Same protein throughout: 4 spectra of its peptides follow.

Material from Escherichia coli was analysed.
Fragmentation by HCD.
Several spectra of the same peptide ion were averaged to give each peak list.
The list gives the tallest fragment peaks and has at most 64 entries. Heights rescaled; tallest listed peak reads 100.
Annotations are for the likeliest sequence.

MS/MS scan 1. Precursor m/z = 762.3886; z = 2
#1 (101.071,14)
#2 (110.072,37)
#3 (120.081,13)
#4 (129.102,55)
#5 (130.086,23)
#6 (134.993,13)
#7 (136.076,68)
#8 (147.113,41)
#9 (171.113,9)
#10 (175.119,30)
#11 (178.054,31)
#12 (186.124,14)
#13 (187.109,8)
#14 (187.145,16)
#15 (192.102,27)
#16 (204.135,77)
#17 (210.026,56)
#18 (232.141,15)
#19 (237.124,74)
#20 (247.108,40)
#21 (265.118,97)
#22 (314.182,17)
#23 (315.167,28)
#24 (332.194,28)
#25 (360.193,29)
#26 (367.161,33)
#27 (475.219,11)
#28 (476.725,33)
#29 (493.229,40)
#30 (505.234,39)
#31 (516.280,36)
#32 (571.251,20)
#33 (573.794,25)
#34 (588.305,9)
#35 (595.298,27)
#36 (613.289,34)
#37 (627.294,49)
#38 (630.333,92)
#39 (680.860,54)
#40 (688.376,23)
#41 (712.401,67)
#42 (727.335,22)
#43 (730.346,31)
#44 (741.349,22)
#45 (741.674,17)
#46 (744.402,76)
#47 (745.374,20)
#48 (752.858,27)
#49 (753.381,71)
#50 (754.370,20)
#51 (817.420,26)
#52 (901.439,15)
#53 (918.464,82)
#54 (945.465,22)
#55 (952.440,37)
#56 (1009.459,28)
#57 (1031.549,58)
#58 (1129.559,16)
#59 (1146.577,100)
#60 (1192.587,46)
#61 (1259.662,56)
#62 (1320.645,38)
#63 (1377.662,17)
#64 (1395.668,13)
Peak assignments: 101.071 is Imm-Q, 129.102 is y1-H2O, 130.086 is y1-NH3, 136.076 is Imm-Y, 147.113 is y1, 186.124 is y2-H2O, 187.109 is y2-NH3, 204.135 is y2, 237.124 is a2, 247.108 is b2-H2O, 265.118 is b2, 314.182 is y3-H2O, 315.167 is y3-NH3, 332.194 is y3, 360.193 is b3-H2O, 475.219 is b4-H2O, 493.229 is b4, 516.280 is y9++, 573.794 is y10++, 588.305 is b5-H2O, 630.333 is y11++, 680.860 is y12++, 688.376 is y6, 753.381 is precursor-H2O++, 817.420 is y7, 901.439 is y8-NH3, 918.464 is y8, 1031.549 is y9, 1129.559 is y10-NH3, 1146.577 is y10, 1192.587 is b10, 1259.662 is y11, 1320.645 is b11, 1377.662 is b12
Ranked matches: {"YTIDLTERAEQGK": 0.99}

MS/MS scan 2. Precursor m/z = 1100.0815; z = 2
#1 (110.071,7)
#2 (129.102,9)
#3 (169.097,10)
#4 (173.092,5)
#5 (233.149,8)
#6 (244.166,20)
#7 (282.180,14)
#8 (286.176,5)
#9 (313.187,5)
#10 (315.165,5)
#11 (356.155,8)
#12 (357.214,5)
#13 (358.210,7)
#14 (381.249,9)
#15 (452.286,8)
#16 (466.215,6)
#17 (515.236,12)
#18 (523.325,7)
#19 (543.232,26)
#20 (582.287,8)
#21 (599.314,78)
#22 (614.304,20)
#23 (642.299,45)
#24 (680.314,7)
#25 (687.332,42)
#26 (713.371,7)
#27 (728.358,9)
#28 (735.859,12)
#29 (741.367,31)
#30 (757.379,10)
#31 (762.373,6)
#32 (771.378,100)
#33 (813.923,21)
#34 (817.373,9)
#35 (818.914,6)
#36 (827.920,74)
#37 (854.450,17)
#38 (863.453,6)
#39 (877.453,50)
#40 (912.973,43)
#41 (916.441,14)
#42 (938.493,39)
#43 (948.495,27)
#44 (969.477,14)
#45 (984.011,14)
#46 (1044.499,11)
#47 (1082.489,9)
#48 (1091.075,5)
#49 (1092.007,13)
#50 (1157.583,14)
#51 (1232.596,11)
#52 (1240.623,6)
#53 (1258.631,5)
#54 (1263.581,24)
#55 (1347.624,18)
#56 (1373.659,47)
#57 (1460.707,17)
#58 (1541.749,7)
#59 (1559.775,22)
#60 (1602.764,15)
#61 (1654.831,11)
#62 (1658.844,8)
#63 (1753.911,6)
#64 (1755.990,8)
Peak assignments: 110.071 is Imm-H, 169.097 is internal PA, 173.092 is internal AT, 233.149 is y2, 282.180 is internal PAI, 286.176 is y3-H2O, 313.187 is internal VAAA, 315.165 is internal AAAT, 357.214 is y4-H2O, 381.249 is internal PAIV, 452.286 is internal PAIVA, 523.325 is internal PAIVAA, 680.314 is b5, 687.332 is b11++, 735.859 is b12++, 762.373 is b13-H2O++, 771.378 is b13++, 817.373 is b6, 818.914 is b14-H2O++, 827.920 is b14++, 877.453 is b15++, 912.973 is b16++, 916.441 is b7, 948.495 is b17++, 984.011 is b18++, 1044.499 is b8, 1091.075 is precursor-H2O++, 1157.583 is b9, 1240.623 is b10-H2O, 1258.631 is b10, 1373.659 is b11, 1541.749 is b13, 1654.831 is b14, 1753.911 is b15
Ranked matches: {"YELHHHVQITDPAIVAAATL": 0.99}

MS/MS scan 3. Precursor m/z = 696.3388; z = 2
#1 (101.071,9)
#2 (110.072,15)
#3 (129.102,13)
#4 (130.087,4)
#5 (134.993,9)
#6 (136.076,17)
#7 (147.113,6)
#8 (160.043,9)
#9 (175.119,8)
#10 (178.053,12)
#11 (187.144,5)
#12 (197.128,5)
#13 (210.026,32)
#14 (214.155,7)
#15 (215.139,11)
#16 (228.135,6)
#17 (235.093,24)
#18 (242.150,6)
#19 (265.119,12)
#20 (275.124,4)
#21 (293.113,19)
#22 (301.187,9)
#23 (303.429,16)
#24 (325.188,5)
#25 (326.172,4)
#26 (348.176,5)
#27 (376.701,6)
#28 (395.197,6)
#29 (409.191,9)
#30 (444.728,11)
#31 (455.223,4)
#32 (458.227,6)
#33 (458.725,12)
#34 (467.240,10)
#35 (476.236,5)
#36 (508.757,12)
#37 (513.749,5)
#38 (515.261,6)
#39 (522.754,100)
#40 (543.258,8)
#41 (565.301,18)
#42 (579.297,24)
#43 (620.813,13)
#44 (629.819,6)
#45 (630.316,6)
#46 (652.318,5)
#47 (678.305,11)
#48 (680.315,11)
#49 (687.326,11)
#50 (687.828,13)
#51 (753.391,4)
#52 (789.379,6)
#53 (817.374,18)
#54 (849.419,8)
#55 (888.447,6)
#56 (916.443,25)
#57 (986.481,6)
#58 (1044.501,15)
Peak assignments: 101.071 is Imm-Q, 110.072 is Imm-H, 136.076 is Imm-Y, 187.144 is internal IT-CO, 197.128 is internal IT-H2O, 214.155 is internal QI-CO, 215.139 is internal IT, 228.135 is internal VQ, 235.093 is y2, 242.150 is internal QI, 265.119 is a2, 275.124 is internal HH, 293.113 is b2, 348.176 is y3, 409.191 is b6++, 458.227 is y4-H2O, 458.725 is b7++, 476.236 is y4, 513.749 is b8-H2O++, 515.261 is a4, 522.754 is b8++, 543.258 is b4, 579.297 is b9++, 620.813 is b10-H2O++, 629.819 is b10++, 630.316 is b10++ iso1, 652.318 is a5, 680.315 is b5, 687.828 is precursor-NH3++, 789.379 is a6, 817.374 is b6, 849.419 is y7, 888.447 is a7, 916.443 is b7, 986.481 is y8, 1044.501 is b8
Ranked matches: {"YELHHHVQITD": 0.99}

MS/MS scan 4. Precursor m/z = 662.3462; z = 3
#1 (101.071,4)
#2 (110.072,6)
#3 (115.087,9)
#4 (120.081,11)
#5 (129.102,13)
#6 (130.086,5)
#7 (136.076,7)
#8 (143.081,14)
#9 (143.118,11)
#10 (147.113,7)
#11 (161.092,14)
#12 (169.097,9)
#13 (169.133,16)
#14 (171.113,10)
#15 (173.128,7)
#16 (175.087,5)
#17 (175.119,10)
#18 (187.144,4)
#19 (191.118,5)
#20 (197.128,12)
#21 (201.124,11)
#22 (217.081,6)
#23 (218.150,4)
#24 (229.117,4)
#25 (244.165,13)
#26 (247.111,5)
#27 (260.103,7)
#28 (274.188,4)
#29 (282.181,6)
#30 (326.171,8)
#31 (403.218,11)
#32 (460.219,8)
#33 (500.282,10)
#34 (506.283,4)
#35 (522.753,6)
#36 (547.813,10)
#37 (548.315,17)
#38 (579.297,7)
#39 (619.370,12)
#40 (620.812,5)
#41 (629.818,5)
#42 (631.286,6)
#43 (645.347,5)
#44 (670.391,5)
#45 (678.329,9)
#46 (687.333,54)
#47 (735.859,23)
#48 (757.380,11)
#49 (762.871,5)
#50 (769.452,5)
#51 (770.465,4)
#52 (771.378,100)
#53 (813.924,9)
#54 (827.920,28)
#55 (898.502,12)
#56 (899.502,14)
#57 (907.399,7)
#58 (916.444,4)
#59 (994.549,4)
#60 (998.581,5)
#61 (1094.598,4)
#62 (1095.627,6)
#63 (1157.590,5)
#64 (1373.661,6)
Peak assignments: 101.071 is Imm-Q, 110.072 is Imm-H, 136.076 is Imm-Y, 143.081 is y2-H2O, 143.118 is internal VA-CO, 161.092 is y2, 169.097 is internal PA, 171.113 is internal VA, 217.081 is internal TD, 282.181 is internal PAI, 522.753 is b8++, 579.297 is b9++, 620.812 is b10-H2O++, 629.818 is b10++, 678.329 is b11-H2O++, 687.333 is b11++, 735.859 is b12++, 762.871 is b13-NH3++, 771.378 is b13++, 827.920 is b14++, 916.444 is b7, 1157.590 is b9, 1373.661 is b11
Ranked matches: {"YELHHHVQITDPAIVAAA": 0.99}

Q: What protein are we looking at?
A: Chaperone protein ClpB (clpB, P63284).

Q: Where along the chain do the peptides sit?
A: YTIDLTERAEQGK (164-176), YELHHHVQITD (357-367), YELHHHVQITDPAIVAAA (357-374), YELHHHVQITDPAIVAAATL (357-376).

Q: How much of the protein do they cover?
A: 4%, that is 33 of 857 residues.